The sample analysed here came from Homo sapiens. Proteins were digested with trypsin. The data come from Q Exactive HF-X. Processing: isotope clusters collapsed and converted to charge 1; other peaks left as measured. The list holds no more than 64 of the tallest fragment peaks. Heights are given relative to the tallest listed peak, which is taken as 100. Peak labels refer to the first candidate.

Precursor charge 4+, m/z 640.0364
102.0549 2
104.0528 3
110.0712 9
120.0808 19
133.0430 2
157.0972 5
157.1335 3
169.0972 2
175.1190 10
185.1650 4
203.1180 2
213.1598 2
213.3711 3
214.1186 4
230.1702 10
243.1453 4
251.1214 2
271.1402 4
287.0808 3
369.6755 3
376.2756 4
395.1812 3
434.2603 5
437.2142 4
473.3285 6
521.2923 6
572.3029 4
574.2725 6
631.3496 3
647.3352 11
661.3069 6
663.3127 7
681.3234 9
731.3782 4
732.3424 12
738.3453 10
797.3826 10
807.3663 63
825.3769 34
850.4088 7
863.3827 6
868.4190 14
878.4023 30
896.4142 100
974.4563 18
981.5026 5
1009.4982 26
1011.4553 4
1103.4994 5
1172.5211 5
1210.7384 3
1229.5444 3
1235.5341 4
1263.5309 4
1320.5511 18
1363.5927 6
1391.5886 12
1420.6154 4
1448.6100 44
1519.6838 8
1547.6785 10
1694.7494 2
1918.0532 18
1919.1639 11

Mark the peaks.
immonium E = 102.0549, immonium M = 104.0528, immonium H = 110.0712, immonium F = 120.0808, immonium C(cam) = 133.0430, y1 = 175.1190, tag ion = 230.1702, y3 = 437.2142, y4 = 574.2725, y5 = 661.3069, y6 = 732.3424, y7 = 863.3827, b6 = 974.4563, b7 = 1103.4994, a8 = 1235.5341, b8 = 1263.5309, b9 = 1320.5511, a10 = 1363.5927, b10 = 1391.5886, a11 = 1420.6154, b11 = 1448.6100, a12 = 1519.6838, b12 = 1547.6785, b13 = 1694.7494

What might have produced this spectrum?
(+229.16)-REC(+57.02)PSDEC(+57.02)GAGVFMASHFDR
How sure: 0.99

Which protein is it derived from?
Ubiquitin-ribosomal protein eS31 fusion protein (RPS27A, P62979), residues 119 to 138.